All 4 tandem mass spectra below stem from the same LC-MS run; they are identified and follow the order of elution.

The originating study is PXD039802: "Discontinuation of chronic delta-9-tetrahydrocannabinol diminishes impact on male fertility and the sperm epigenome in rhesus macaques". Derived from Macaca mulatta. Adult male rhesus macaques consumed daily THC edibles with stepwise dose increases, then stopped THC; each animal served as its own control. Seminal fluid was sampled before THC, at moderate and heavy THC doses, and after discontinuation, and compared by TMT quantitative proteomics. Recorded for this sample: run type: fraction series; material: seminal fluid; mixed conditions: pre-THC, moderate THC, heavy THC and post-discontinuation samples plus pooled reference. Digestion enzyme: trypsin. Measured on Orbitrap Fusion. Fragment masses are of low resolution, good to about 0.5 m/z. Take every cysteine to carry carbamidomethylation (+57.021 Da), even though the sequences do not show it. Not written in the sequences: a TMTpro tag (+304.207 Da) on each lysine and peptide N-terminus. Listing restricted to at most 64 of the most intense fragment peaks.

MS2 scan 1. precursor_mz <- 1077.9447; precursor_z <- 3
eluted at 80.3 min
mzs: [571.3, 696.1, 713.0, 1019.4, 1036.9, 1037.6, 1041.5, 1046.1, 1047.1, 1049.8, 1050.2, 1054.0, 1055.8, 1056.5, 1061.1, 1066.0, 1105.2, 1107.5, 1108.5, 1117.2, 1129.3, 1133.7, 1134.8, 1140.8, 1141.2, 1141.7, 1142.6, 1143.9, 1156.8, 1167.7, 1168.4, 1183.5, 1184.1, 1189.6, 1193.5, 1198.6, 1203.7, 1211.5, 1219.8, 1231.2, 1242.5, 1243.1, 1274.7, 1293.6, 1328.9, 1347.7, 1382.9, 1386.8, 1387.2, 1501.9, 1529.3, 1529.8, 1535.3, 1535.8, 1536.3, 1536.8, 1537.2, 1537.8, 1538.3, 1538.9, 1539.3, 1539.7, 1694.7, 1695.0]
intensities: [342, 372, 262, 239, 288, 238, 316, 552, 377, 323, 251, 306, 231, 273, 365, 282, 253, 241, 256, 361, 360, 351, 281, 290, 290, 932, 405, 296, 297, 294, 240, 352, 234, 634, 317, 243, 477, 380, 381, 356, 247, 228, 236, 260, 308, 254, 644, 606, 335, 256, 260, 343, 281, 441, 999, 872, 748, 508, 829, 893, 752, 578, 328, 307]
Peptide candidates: {"YAGLKPGELPTCESLKDTIAR": "high"}
Modified residues: only the fixed ones
Chemical formula: C125[13C]21H242N30[15N]6O42S
Mass error: -1.0 ppm
Cleavages seen: 8 of 20
Protein match: Phosphoglycerate mutase (PGAM2, G7MLE5)
Order taken from the database: G3-K5, P6-E8, P10-S14, L15-D17, T18-A20
Explained peaks:
m/z 571.3: b5++
m/z 713.0: b8++
m/z 1046.1: y16++
m/z 1056.5: b14++
m/z 1141.7: b5+
m/z 1142.6: b5+ isotope
m/z 1347.7: y19++
m/z 1382.9: y20++
m/z 1386.8: b17++
m/z 1529.8: b20++
m/z 1694.7: y12+

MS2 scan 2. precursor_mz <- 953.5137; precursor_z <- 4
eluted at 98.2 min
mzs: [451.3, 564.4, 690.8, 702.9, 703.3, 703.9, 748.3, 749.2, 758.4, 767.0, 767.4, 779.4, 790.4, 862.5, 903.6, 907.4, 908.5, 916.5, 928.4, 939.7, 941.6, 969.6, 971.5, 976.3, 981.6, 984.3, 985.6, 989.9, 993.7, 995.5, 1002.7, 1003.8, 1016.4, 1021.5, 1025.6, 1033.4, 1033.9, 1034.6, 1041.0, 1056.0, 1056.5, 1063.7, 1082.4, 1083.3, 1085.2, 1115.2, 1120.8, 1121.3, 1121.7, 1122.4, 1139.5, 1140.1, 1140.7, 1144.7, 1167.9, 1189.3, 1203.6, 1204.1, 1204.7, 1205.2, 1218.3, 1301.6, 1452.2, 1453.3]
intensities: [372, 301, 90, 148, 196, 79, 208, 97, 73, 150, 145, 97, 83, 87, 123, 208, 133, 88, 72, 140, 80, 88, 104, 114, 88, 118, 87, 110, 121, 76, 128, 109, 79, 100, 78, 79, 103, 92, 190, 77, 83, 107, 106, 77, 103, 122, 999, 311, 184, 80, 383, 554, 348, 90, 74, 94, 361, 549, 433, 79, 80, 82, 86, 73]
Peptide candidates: {"FSLESLGISSLQTSEHGTVQPGETIQSQIK isolated at M+1": "high"}
Modified residues: only the fixed ones
Chemical formula: C154[13C]14H275N39[15N]4O56
Cleavages seen: 8 of 29
Order taken from the database: F1-L6, G7-V19, P21-E23, T24-I25, S27-Q28
Explained peaks:
m/z 451.3: y1+
m/z 564.4: y2+
m/z 702.9: y10++
m/z 767.0: y11++
m/z 779.4: y4+
m/z 907.4: y5+
m/z 908.5: y5+ isotope
m/z 981.6: b6+
m/z 1121.3: y7+
m/z 1140.1: b19++
m/z 1204.1: b20++
m/z 1452.2: b25++

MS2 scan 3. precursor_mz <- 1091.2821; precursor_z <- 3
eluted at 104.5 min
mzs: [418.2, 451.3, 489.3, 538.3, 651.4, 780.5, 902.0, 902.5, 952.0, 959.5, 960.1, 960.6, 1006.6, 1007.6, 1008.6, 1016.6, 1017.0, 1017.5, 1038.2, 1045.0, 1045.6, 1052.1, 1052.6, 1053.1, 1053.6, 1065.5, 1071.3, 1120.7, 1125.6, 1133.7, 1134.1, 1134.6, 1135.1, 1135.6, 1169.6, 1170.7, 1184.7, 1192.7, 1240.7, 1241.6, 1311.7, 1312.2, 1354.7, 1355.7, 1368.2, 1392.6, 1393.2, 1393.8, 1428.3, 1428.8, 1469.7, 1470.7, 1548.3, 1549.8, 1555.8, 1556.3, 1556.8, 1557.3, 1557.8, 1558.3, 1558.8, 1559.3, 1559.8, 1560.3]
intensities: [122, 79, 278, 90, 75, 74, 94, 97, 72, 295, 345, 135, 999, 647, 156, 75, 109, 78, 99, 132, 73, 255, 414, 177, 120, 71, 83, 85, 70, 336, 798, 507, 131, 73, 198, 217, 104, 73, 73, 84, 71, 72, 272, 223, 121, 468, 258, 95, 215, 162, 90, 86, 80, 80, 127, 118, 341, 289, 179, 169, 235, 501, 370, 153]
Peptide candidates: {"LAPGTIVEVWKDNAYPEELSK": "very high"}
Modified residues: only the fixed ones
Chemical formula: C132[13C]21H242N28[15N]6O43
Mass error: -2.4 ppm
Cleavages seen: 13 of 20
Order taken from the database: P3-V9, P16-E17
Explained peaks:
m/z 418.2: b1+
m/z 451.3: y1+
m/z 489.3: b2+
m/z 538.3: y2+
m/z 651.4: y3+
m/z 780.5: y4+
m/z 902.5: b11++
m/z 952.0: y11++
m/z 959.5: b12++
m/z 1006.6: y6+
m/z 1007.6: y6+ isotope
m/z 1017.0: b13++
m/z 1045.0: y12++
m/z 1052.6: b14++
m/z 1133.7: b15++
m/z 1169.6: y7+
m/z 1184.7: b9+
m/z 1240.7: y8+
m/z 1354.7: y9+
m/z 1355.7: y9+ isotope
m/z 1368.2: b19++
m/z 1392.6: y19++
m/z 1428.3: y20++
m/z 1469.7: y10+
m/z 1470.7: y10+ isotope

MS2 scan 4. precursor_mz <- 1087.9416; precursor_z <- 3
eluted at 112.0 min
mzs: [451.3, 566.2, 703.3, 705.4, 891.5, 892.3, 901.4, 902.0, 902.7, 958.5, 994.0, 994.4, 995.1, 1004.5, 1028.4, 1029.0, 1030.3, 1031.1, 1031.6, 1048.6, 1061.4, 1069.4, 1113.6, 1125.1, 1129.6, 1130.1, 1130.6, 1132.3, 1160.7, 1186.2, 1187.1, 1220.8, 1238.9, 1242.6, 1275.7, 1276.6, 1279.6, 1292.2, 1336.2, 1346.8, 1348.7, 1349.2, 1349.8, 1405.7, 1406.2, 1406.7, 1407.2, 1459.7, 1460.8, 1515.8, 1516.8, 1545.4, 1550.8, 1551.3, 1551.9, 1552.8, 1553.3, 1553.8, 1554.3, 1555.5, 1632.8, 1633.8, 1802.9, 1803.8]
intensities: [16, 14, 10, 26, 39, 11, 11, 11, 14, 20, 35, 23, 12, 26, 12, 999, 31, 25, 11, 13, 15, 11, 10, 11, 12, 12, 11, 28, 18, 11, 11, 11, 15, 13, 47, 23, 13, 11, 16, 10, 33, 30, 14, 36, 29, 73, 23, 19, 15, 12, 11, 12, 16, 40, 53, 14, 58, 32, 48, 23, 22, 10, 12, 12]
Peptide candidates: {"GTELWLGVDALGLNIYEKDDK": "very high"}
Modified residues: only the fixed ones
Chemical formula: C130[13C]21H240N28[15N]6O44
Mass error: -2.6 ppm
Cleavages seen: 10 of 20
Order taken from the database: G1-L4, G7-D9, G12-L13, N14-I15, Y16-D19
Explained peaks:
m/z 705.4: b4+
m/z 891.5: b5+
m/z 892.3: b5+ isotope
m/z 958.5: y11++
m/z 994.0: y12++
m/z 1004.5: b6+
m/z 1275.7: b9+
m/z 1276.6: b9+ isotope
m/z 1348.7: b19++
m/z 1405.7: y6+
m/z 1406.7: b20++
m/z 1459.7: b11+
m/z 1460.8: b11+ isotope
m/z 1632.8: y8+
m/z 1633.8: y8+ isotope